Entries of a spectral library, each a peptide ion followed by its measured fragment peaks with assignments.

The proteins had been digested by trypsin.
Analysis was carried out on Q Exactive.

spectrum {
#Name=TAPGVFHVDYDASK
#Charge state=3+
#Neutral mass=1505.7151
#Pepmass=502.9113
104.0539/5.3%
110.0720/17.7% = immonium H
120.0814/14.3% = immonium F
127.0875/5.8%
129.1031/34.0% = y1-H2O
130.0871/14.7% = y1-NH3
136.0765/9.3% = immonium Y
143.1191/6.5%
145.0980/100.0% = a2
147.1136/24.6% = y1
149.0449/8.8%
155.0824/23.8% = b2-H2O
157.1343/5.1%
160.0434/12.2%
161.0931/5.8%
167.0563/28.0%
173.0933/37.4% = b2
173.1292/23.3%
175.1201/17.0%
176.0206/14.5%
178.0542/30.3%
185.1294/6.2%
201.1247/8.2%
210.0265/54.2%
211.0110/5.0%
220.9271/11.9%
234.1456/14.7% = y2
239.0959/7.6%
241.1198/9.6%
248.0420/5.1%
249.9888/19.4%
254.1512/19.9% = internal-PGV
255.0916/5.6%
255.6465/6.5%
260.0420/30.4%
267.9984/11.6%
269.6441/17.1%
273.1026/5.4%
281.0530/7.5%
281.9616/18.9%
285.1360/8.0%
293.9596/10.3%
296.9602/3.8%
299.0634/68.9%
299.9716/7.6%
305.1837/20.1% = y3
311.9728/5.3%
339.1890/6.3%
339.6925/7.5%
344.9774/12.5%
346.0096/11.7%
359.0312/11.9%
363.1303/6.8%
363.9454/31.4%
365.1754/12.2%
373.2252/8.8%
376.6906/6.1%
401.2187/6.3% = internal-PGVF
411.9713/8.4%
415.0383/33.3%
430.2288/4.8%
445.5529/52.6% = y12+++
446.1972/5.7%
452.8394/14.3%
453.1734/29.9%
467.7194/13.8% = y8++
473.2144/27.8%
494.2238/21.3%
510.2831/6.6%
515.7370/18.9%
538.2818/20.8% = internal-PGVFH
541.2468/11.5%
553.8112/3.1%
568.7918/4.8%
583.2776/12.4% = y5
588.8312/13.3%
589.3248/8.0%
590.7859/5.5% = y10++
594.8403/6.7%
604.3143/10.3%
611.9885/8.0%
613.9861/3.2%
619.2990/33.0% = y11++
637.3441/8.5%
644.3458/8.7%
652.8598/7.1%
654.3495/3.1%
655.4018/9.3%
656.3914/5.4%
659.3675/10.0%
659.8693/10.3%
667.8260/30.8% = y12++
698.3020/28.4% = y6
702.8749/7.8%
752.3696/5.1%
797.3730/23.7% = y7
934.4275/17.7% = y8
1030.4642/10.6%
1081.5063/10.5% = y9
1101.4868/5.5%
}
Confidence: near certain

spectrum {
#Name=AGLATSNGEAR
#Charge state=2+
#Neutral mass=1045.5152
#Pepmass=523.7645
74.0613/1.4% = immonium T
79.6121/1.5%
85.1022/10.6%
86.0974/100.0% = immonium L/I
96.8357/2.7%
105.0343/2.6%
129.0668/2.0% = b2
129.1032/5.7%
133.9863/13.4%
143.1192/8.3% = internal-GL-CO
157.1345/2.5% = internal-LA-CO
167.0568/2.1%
168.0568/1.8%
169.0534/2.2%
171.1139/8.4% = internal-GL
173.0931/1.9% = internal-AT
175.1199/9.8% = y1
185.1297/2.0% = internal-LA
188.1043/1.9%
197.0138/5.0%
197.1295/6.5%
205.9169/1.9%
210.0261/1.8%
214.1576/1.9% = a3
216.0994/3.4%
232.9294/2.9%
242.1512/43.8% = b3
246.1576/15.5% = y2
268.1678/2.4%
275.1183/8.3%
285.1939/6.6% = a4
293.9372/1.7%
300.0629/3.0%
301.0623/9.5%
301.1450/2.8%
303.0600/1.7%
307.9945/1.9%
313.1891/6.5% = b4
319.0469/2.1%
347.2056/1.9%
351.1509/2.6%
358.6716/1.7% = y7-H2O++
394.1898/12.5% = y8-H2O++
432.2211/9.1% = y4
438.2310/2.1%
450.7345/3.1% = y9-H2O++
473.7501/6.0%
479.2459/2.8% = y10-H2O++
514.7596/6.1% = parent-H2O++
546.2628/12.5% = y5
588.3469/1.9%
633.2982/41.0% = y6
690.3282/2.0%
716.3289/2.2% = y7-H2O
734.3466/66.1% = y7
734.4775/2.3%
787.3726/9.4% = y8-H2O
788.3611/2.6% = y8-NH3
805.3847/54.5% = y8
831.4318/6.0%
}
Confidence: near certain

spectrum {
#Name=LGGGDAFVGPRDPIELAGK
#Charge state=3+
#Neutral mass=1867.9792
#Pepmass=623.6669
129.1029/12.8% = y1-H2O
130.0862/6.6% = y1-NH3
134.9936/1.3%
136.0760/5.9%
143.1187/10.5% = a2
147.1140/9.6% = y1
149.0452/1.7%
159.0769/1.8%
160.0437/2.0%
167.0559/8.3%
169.1339/1.4%
171.1140/19.4% = b2
173.1294/2.7%
175.1209/1.5%
176.0204/5.1%
178.0537/8.3%
186.1243/4.8% = y2-H2O
197.0128/1.9%
197.1291/1.4%
201.1243/1.8%
204.1355/19.5% = y2
210.0263/26.7%
211.0109/1.7%
215.1393/2.3% = internal-IE-CO
221.0854/7.4%
225.0435/16.5%
228.1349/1.7% = b3
230.0788/1.6% = internal-GGD
239.0960/38.9%
241.9987/1.3%
243.1355/4.8% = internal-IE
275.1730/13.5% = y3
287.1000/2.6% = internal-GGGD
295.1050/22.9%
296.9254/1.5%
299.0626/11.4%
302.0978/1.4%
313.1160/6.8%
334.1428/1.5% = internal-DAF
355.0700/1.7%
369.1237/13.0%
388.2569/8.9% = y4
420.1915/1.6%
477.2072/1.7%
505.2114/2.2%
561.3032/1.9%
576.8222/9.6% = y11++
617.6612/1.8% = parent-H2O+++
626.3644/8.1% = y12++
656.3259/1.8%
684.8479/2.1%
699.8927/9.2% = y13++
727.4420/12.6% = y7
735.4146/19.5% = y14++
741.3830/2.4% = b15++
743.3908/1.7%
792.9319/6.4% = y15++
821.4440/8.1% = y16++
841.4456/2.4% = y17-NH3++
849.9490/35.5% = y17++
870.4384/1.8%
871.4093/2.0%
878.4601/100.0% = y18++
972.4643/2.0%
1003.4896/2.8%
1029.4724/10.0%
1095.6091/1.9% = y10
1152.6453/8.0% = y11
1239.6222/1.9% = b13
1252.6982/2.4%
1311.6392/2.4%
1368.6631/7.1%
1424.7096/2.0%
1481.7372/6.1% = b15
1552.7792/10.1%
}
Confidence: near certain